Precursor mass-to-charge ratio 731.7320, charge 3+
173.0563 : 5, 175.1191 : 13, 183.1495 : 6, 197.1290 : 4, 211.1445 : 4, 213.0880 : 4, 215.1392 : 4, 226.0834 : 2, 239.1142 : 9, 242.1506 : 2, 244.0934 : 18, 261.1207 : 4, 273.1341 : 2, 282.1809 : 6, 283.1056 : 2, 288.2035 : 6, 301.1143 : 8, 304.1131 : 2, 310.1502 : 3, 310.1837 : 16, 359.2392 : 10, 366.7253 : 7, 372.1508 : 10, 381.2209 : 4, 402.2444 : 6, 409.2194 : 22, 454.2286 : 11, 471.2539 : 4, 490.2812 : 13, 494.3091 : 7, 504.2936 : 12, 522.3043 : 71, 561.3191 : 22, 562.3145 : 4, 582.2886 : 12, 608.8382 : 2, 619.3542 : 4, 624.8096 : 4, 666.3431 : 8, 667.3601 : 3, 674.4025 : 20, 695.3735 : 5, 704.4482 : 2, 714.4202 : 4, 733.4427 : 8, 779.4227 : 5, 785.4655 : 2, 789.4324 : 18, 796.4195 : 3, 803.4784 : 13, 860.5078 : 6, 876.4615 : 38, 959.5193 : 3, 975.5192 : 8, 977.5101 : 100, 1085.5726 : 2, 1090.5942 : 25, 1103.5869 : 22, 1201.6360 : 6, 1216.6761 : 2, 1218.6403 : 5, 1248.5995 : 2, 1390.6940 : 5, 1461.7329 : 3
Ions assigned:
  977.5101 y9
  522.3043 b5
  876.4615 y8
  1090.5942 y10
  409.2194 b4
  561.3191 y5
  1103.5869 b11
  674.4025 y6
  244.0934 internal DQ
  789.4324 y7
  310.1837 b6++
  175.1191 y1
  490.2812 y4
  803.4784 b8
  504.2936 b5-H2O
  582.2886 internal PIAGDQ
  454.2286 internal PIAGD
  372.1508 internal AGDQ
  359.2392 y3
  239.1142 b2
  975.5192 b10
  301.1143 internal GDQ
  494.3091 a5
  366.7253 b7++
  288.2035 y2
  183.1495 internal IP-CO
  402.2444 b8++
  1201.6360 y11-NH3
  282.1809 internal PIA
  860.5078 b9
  173.0563 internal GD
  1390.6940 y13
  215.1392 internal IT
  619.3542 b6
  211.1445 internal IP
  197.1290 internal IT-H2O
  1461.7329 y14
  310.1502 b3
  242.1506 internal QI
  1216.6761 b12
  1085.5726 b11-H2O
  304.1131 internal TSD
  608.8382 b12++
  785.4655 b8-H2O
Leading candidate: HTAVIPIAGDQITSDIAMALR
ID confidence: 0.99
Other possibilities: -
PTMs: none; Formula: C95H161N27O30S; Calculated monoisotopic mass: 2192.1623 Da; Mass error: +5.4 ppm; Explained intensity: 89%; Backbone bonds with an ion: 19 of 20; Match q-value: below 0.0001; Precursor neutral mass: 2192.174 Da; Order not fixed by the main ion series: H1-T2

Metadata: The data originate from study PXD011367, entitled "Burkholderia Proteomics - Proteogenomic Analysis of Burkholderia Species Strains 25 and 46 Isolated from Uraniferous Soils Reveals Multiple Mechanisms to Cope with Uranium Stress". Material from Burkholderia sp. H5.7(2011) was analysed. The sample: strain: SRS-46; genome: SAMN08567954; material: cells; treatment: untreated (no uranium); dose: 0 µM uranium; time: 1 day; medium: 4 M medium with 0.04% yeast extract. Digestion: trypsin. The instrument used was Q Exactive.